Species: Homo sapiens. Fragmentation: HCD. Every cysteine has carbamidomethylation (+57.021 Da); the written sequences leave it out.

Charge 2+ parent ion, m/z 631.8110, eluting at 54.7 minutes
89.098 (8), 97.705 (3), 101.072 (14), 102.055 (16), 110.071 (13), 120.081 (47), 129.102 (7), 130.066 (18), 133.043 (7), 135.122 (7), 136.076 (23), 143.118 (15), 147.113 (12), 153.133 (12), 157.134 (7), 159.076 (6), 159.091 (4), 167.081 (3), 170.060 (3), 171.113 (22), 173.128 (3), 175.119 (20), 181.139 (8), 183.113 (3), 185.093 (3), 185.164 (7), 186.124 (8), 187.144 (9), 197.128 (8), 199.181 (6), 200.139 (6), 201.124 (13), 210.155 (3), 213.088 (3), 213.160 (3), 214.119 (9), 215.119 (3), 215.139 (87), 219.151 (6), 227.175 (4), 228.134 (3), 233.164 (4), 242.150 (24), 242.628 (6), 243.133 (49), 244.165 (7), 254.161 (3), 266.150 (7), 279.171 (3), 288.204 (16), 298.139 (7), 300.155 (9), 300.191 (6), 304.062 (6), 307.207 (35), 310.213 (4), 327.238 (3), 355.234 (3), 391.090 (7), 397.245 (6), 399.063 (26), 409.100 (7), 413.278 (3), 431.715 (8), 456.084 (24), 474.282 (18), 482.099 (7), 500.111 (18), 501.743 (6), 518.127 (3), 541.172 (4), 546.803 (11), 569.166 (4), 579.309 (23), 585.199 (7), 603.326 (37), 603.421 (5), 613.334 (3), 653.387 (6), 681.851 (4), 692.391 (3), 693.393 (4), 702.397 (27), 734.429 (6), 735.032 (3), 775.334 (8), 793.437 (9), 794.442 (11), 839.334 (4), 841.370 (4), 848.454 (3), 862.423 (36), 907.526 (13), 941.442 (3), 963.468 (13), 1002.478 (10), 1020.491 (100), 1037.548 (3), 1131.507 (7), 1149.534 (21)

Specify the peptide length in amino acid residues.
It contains 10 residues.

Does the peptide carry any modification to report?
No modification to report.

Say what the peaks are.
- 175.119: y1 +R
- 288.204: y2 +L
- 474.282: y3 +W
- 603.326: y4 +E
- 702.397: y5 +V
- 862.423: y6 +C
- 431.715: y6++
- 963.468: y7 +T
- 1020.491: y8 +G
- 1149.534: y9 +E
- 243.133: b2 +LE
- 300.155: b3 +G
- 1002.478: y8-H2O
- 501.743: y8-H2O++
- 215.139: a2
- 102.055: Imm-E
- 133.043: Imm-C(cam)
- 159.091: Imm-W

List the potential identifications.
#1 LEGTCVEWLR	0.99